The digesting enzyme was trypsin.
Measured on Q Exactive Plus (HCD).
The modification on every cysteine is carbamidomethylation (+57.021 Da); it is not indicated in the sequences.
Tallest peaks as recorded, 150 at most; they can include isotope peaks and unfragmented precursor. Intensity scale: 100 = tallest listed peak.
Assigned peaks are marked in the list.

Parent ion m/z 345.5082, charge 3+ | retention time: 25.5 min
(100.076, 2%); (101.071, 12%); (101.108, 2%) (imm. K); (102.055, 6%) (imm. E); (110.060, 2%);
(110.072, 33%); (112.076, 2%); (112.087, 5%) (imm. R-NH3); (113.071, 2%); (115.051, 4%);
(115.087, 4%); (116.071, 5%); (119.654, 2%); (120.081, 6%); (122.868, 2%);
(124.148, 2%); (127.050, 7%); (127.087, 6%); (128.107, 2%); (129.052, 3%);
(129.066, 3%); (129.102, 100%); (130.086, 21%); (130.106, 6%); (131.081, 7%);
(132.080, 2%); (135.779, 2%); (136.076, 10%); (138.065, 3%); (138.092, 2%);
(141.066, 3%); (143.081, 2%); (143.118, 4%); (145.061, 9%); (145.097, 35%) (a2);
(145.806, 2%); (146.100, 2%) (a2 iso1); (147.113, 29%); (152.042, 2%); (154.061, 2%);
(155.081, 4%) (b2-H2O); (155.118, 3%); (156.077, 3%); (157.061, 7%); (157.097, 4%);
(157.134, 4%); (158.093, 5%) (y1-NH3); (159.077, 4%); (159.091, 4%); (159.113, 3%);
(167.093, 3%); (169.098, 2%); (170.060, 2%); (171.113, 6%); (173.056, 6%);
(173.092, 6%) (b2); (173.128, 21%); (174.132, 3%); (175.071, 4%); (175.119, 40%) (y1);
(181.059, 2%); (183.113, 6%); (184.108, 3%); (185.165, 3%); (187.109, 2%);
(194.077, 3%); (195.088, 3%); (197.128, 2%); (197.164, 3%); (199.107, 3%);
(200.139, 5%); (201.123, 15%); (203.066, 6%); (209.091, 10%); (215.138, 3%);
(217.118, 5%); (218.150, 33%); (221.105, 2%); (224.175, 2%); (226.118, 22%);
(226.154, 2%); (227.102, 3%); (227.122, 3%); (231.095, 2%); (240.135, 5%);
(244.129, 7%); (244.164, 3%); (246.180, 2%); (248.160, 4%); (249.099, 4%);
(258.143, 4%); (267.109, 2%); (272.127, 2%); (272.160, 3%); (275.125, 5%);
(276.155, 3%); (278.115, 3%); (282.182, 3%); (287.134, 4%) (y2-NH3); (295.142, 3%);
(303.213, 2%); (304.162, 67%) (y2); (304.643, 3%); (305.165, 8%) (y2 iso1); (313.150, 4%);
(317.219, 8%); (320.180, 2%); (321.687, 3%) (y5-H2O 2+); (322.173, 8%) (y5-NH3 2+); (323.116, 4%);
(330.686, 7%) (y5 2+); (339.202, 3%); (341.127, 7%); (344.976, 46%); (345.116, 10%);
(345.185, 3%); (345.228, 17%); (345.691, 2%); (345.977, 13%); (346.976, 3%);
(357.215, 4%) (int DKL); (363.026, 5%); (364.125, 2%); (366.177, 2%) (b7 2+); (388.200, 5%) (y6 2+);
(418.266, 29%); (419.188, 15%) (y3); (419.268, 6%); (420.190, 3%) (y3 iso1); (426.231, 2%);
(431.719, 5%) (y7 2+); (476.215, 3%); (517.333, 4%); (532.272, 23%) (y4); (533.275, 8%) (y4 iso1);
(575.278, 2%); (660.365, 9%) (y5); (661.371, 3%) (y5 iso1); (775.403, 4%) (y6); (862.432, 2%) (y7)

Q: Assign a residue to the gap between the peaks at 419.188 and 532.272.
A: The spacing of 113.084 matches leucine or isoleucine (L/I), whose residue mass is 113.084.

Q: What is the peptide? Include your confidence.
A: TASDKLDER (prob. 0.99)

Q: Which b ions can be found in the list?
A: b2 and b7.

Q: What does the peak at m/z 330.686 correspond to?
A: mz=330.686; ion=y5 2+; description=the last 5 residues (KLDER), charge 2+

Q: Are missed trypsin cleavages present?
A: The enzyme failed to cut after K5, giving a count of 1.